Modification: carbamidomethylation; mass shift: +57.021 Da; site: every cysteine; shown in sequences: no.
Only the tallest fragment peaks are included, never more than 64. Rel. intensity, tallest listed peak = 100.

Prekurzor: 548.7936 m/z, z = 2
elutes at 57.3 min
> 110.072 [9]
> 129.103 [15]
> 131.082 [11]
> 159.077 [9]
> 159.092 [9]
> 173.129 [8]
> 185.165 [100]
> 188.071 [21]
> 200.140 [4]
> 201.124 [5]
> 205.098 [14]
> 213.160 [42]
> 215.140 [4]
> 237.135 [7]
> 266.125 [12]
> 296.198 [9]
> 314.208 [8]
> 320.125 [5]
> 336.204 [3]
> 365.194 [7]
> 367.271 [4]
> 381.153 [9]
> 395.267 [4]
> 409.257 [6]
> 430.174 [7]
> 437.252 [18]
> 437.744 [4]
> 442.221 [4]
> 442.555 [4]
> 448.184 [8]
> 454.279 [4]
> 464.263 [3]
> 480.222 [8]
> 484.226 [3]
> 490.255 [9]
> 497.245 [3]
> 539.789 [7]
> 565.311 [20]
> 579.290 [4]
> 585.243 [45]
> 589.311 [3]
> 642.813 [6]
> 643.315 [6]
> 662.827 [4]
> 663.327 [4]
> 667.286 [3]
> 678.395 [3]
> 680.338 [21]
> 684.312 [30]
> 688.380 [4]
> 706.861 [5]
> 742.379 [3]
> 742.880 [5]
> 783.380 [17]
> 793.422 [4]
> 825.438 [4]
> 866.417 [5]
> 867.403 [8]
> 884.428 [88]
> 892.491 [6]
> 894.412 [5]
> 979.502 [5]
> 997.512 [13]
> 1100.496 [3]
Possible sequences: {"VLTVVHQDW": "99%"}
Modifications: none
Elemental formula: C51H77N13O14
Mass error: +1.2 ppm
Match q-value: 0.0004
Species: Homo sapiens
Observed mass: 1095.573 Da
Specificity: one end was not made by the enzyme
Ion assignments: {"imm(H)": 110.072, "imm(W)": 159.092, "internal-TV-CO": 173.129, "a2": 185.165, "internal-TV": 201.124, "y1": 205.098, "b2": 213.160, "internal-LT": 215.140, "internal-VH": 237.135, "internal-HQ": 266.125, "b3-H2O": 296.198, "b3": 314.208, "y2": 320.125, "internal-VVH": 336.204, "internal-VHQ": 365.194, "internal-HQD": 381.153, "b4-H2O": 395.267, "y3-H2O": 430.174, "internal-TVVH": 437.252, "b8-H2O 2+": 437.744, "y3": 448.184, "internal-VVHQ": 464.263, "internal-VHQD": 480.222, "y8-H2O 2+": 490.255, "parent-H2O 2+": 539.789, "y4": 585.243, "y5-NH3": 667.286, "y5": 684.312, "y6": 783.380, "y7-H2O": 866.417, "y7-NH3": 867.403, "y7": 884.428, "b8": 892.491, "y8-H2O": 979.502, "y8": 997.512}

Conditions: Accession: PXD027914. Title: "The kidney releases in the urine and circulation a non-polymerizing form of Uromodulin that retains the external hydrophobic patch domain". The sample was taken from Homo sapiens. The proteins were cleaved with chymotrypsin. The peptide ions were fragmented by HCD.